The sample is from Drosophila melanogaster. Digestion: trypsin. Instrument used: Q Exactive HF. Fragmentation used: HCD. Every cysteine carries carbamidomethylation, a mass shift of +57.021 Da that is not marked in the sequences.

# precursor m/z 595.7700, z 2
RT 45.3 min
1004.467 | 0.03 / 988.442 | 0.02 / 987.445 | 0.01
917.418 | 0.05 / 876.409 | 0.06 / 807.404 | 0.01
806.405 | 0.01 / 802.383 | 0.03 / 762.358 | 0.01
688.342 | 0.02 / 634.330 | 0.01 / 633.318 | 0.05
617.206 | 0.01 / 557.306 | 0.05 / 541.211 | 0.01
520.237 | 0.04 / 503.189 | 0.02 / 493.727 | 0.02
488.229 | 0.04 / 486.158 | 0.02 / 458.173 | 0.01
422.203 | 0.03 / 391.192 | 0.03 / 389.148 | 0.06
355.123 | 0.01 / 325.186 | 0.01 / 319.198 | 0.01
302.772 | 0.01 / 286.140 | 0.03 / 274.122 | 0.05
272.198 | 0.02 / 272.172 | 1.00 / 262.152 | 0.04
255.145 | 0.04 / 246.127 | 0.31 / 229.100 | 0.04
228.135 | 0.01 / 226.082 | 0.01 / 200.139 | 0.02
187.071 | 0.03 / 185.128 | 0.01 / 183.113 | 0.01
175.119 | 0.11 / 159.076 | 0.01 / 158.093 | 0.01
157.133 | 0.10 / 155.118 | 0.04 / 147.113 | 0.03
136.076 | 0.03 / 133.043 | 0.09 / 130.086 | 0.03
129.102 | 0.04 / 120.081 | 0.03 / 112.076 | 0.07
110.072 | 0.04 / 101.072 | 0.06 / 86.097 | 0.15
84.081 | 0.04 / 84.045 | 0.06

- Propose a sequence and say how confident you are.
  CLDNMGIDPR - 99%

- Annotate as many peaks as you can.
  272.172 [y2], 246.127 [a2], 86.097 [imm L/I], 175.119 [y1], 133.043 [a1], 389.148 [b3], 274.122 [b2], 917.418 [y8], 557.306 [y5], 255.145 [y2-NH3], 802.383 [y7], 286.140 [internal GID], 688.342 [y6], 503.189 [b4], 486.158 [b4-NH3], 617.206 [b5-NH3], 158.093 [y1-NH3]